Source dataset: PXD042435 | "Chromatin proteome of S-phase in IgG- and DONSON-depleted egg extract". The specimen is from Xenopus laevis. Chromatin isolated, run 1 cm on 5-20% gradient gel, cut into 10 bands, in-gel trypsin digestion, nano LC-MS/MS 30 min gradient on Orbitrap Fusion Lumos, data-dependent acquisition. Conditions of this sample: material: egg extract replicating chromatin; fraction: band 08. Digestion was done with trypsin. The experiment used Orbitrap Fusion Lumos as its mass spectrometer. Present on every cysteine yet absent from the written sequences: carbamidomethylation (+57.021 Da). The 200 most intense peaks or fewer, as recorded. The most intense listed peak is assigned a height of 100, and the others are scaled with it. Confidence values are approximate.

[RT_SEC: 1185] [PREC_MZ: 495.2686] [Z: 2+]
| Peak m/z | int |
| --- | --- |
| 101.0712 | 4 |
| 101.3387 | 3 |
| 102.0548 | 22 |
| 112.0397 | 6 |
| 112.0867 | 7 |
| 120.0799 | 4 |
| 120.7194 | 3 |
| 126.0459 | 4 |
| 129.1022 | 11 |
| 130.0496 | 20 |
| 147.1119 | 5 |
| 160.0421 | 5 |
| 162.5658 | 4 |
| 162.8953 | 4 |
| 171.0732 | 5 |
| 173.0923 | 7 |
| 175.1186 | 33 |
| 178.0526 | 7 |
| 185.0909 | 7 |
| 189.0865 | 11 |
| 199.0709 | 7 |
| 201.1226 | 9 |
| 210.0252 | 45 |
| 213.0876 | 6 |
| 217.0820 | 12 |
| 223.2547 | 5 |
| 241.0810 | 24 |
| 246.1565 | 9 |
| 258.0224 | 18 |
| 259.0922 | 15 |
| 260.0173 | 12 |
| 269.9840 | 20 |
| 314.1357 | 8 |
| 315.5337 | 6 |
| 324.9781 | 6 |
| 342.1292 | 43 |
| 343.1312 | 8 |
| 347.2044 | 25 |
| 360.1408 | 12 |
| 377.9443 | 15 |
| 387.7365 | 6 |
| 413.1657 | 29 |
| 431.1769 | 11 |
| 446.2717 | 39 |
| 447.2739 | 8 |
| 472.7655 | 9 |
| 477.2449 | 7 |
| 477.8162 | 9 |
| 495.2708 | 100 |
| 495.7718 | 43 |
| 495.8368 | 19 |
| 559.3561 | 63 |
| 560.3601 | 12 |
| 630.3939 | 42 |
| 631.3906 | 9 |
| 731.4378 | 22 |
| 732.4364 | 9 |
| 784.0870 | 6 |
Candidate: [+42.0106]-SETALVTAR, confident
Modifications: acetylation on the N-terminus; Precursor error: +3.8 ppm; Bonds covered: 8 of 8; Taxon: Xenopus laevis; Neutral mass: 988.523 Da; Residues whose order the peaks leave open: none
Annotated peaks:
ion	m/z
y1	175.12
y2	246.16
y3	347.20
y4	446.27
y5	559.36
y6	630.39
y7	731.44
b1	130.05
b2	259.09
b3	360.14
b4	431.18
b2-18	241.08
b3-18	342.13
b4-18	413.17
a1	102.05
internal TA	173.09
internal VT	201.12
Imm-R-17	112.09
b3-18 13C	343.13
y4 13C	447.27
y5 13C	560.36
y7 13C	732.44